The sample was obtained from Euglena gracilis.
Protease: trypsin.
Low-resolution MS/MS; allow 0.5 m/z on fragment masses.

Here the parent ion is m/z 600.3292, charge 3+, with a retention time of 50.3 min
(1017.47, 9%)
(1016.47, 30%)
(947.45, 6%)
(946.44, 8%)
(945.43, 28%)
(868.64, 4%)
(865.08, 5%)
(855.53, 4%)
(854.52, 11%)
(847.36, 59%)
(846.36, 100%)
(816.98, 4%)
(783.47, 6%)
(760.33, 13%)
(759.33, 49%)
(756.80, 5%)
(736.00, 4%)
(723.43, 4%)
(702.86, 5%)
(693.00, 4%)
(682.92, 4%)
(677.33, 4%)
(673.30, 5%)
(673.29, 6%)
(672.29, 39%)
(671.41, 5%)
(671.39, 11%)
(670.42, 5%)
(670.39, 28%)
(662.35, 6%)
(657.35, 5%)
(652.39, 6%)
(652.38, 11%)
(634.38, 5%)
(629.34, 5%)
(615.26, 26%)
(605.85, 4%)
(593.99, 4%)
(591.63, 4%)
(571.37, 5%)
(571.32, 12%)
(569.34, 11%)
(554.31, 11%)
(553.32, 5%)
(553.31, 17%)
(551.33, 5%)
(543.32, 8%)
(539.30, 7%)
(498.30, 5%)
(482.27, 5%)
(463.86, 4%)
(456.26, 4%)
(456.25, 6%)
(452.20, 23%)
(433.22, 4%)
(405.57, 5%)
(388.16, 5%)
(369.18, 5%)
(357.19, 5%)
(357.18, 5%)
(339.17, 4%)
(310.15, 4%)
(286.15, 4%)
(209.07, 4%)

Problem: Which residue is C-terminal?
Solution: Arginine, written R.

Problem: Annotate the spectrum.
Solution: 452.20 (y3 +YNR), 615.26 (y4 +Y), 672.29 (y5 +G), 759.33 (y6 +S), 846.36 (y7 +S), 945.43 (y8 +V), 1016.47 (y9 +A), 286.15 (b3 +TIA), 571.32 (b6 +TLA), 670.39 (b7 +V), 783.47 (b8 +I), 854.52 (b9 +A), 369.18 (b4-H2O), 482.27 (b5-H2O), 553.31 (b6-H2O), 652.38 (b7-H2O), 543.32 (a6), 673.29 (y5 M+1), 760.33 (y6 M+1), 847.36 (y7 M+1), 855.53 (b9 M+1), 946.44 (y8 M+1), 1017.47 (y9 M+1)

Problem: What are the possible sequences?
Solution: TIATLAVIAVSSGYYNR
Reliability: firm, 99%
Other contenders: none found